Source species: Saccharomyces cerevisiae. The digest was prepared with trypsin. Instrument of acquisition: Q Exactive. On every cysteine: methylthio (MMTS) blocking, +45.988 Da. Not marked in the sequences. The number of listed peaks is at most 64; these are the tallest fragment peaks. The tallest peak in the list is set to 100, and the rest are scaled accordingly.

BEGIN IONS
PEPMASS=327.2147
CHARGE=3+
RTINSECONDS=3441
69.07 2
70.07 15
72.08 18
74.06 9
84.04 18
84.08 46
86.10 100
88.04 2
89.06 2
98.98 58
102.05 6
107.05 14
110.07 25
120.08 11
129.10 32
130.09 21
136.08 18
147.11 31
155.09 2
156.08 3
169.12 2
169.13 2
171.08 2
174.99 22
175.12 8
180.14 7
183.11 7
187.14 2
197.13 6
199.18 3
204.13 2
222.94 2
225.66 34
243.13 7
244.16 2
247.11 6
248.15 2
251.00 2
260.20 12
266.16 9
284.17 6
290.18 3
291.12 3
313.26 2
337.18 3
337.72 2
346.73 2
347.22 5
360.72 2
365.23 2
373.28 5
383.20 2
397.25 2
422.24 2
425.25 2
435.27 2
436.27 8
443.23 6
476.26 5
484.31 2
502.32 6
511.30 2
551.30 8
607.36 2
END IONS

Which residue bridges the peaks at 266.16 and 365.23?
Peak-to-peak difference 99.07; matches valine (V), residue mass 99.07.

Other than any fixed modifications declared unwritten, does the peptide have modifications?
No reportable modification.

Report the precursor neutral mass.
978.622 Da, i.e. (m/z − 1.00728) × 3.

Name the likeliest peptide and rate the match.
{"HKVIELLK": "almost certain, 99%"}

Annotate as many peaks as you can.
147.11 y1+, 74.06 y1++, 260.20 y2+, 373.28 y3+, 187.14 y3++, 502.32 y4+, 266.16 b2+, 365.23 b3+, 607.36 b5+, 360.72 b6++, 129.10 y1-H2O+, 130.09 y1-NH3+, 484.31 y4-H2O+, 248.15 b2-H2O+, 347.22 b3-H2O+, 72.08 immonium V, 84.04 immonium E-H2O, 84.08 immonium K-NH3, 86.10 immonium L/I, 102.05 immonium E, 110.07 immonium H